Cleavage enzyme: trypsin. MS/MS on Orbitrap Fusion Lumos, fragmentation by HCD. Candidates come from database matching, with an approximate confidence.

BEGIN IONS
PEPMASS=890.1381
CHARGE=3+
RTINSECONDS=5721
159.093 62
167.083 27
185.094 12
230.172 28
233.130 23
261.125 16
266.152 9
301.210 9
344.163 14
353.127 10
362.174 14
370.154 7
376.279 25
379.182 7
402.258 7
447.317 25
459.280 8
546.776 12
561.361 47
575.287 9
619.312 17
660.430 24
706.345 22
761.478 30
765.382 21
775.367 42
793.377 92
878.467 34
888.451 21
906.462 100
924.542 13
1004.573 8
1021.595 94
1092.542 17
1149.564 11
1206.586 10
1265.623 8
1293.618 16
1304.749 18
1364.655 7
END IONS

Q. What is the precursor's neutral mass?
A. 2667.392 Da, i.e. (m/z − 1.00728) × 3.

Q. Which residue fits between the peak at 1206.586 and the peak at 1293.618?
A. Subtraction gives 87.032, which matches the residue mass of serine (S) (87.032).

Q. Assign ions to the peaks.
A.
- 376.279: y1 +K[TMT6plex]
- 447.317: y2 +A
- 561.361: y3 +N
- 660.430: y4 +V
- 761.478: y5 +T
- 924.542: y6 +Y
- 1021.595: y7 +P
- 1304.749: y10 +PSV
- 301.210: b1 +[TMT6plex]-A
- 402.258: b2 +T
- 459.280: b3 +G
- 619.312: b4 +C[Carbamidomethyl]
- 706.345: b5 +S
- 793.377: b6 +S
- 906.462: b7 +I
- 1092.542: b8 +W
- 1149.564: b9 +G
- 1206.586: b10 +G
- 1293.618: b11 +S
- 1364.655: b12 +A
- 1004.573: y7-NH3
- 775.367: b6-H2O
- 888.451: b7-H2O
- 765.382: a6
- 878.467: a7
- 1265.623: a11
- 167.083: int(PS-H2O)
- 185.094: int(PS)
- 233.130: int(PY-CO)
- 261.125: int(PY)
- 344.163: int(PYT-H2O)
- 362.174: int(PYT)
- 575.287: int(PYTVN)
- 159.093: immonium W
- 230.172: intact tag

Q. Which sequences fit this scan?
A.
* [TMT6plex]-ATGC[Carbamidomethyl]SSIWGGSAPSVPYTVNAK[TMT6plex] (99%)

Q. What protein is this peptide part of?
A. Pyruvate:ferredoxin oxidoreductase (Dhaf_0054, B8FY18), residues 839 to 860.

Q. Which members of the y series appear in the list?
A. y1, y2, y3, y4, y5, y6, y7 and y10.